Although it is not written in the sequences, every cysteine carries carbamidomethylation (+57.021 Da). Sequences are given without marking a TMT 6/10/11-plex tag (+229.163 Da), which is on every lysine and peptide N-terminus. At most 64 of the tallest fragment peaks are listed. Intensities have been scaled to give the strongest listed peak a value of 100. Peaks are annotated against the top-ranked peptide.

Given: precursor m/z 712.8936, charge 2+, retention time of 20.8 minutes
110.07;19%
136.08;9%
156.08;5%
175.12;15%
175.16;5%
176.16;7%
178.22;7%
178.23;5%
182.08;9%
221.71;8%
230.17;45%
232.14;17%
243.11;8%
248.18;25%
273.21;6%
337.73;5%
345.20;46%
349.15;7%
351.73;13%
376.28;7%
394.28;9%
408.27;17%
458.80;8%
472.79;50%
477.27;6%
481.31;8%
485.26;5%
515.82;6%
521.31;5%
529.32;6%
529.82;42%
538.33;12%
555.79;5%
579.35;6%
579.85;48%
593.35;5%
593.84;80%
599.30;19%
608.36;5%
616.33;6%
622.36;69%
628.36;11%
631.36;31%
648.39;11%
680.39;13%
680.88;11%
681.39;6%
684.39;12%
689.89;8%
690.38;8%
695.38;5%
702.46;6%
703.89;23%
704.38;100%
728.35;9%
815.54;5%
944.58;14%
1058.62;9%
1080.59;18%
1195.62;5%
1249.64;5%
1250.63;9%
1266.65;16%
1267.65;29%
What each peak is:
136.08  imm(Y)
182.08  y1
230.17  whole tag
243.11  internal NQ
345.20  b1
349.15  y3-H2O
472.79  b4^2+
521.31  b5-NH3^2+
529.82  b5^2+
593.84  b6^2+
622.36  b7^2+
702.46  b2
703.89  p-H2O^2+
704.38  p-NH3^2+
815.54  b3
944.58  b4
1058.62  b5
1080.59  y7
Top hit: DKLENQGY, probability 0.99
Molecular formula: C57[13C]8H103N13[15N]2O20 | Matched intensity: 52% | Bonds covered: 7 of 7 | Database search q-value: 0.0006 | Neutral mass: 1423.773 Da | Order not shown by the fragments: none

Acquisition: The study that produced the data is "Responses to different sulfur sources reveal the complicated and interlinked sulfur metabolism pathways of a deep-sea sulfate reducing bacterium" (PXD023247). Biological source: Oceanidesulfovibrio marinus. Sample conditions: run type: fraction series; strain: CS1; material: cells. For digestion, trypsin was used. Spectra were acquired by HCD fragmentation; the instrument was Q Exactive Plus.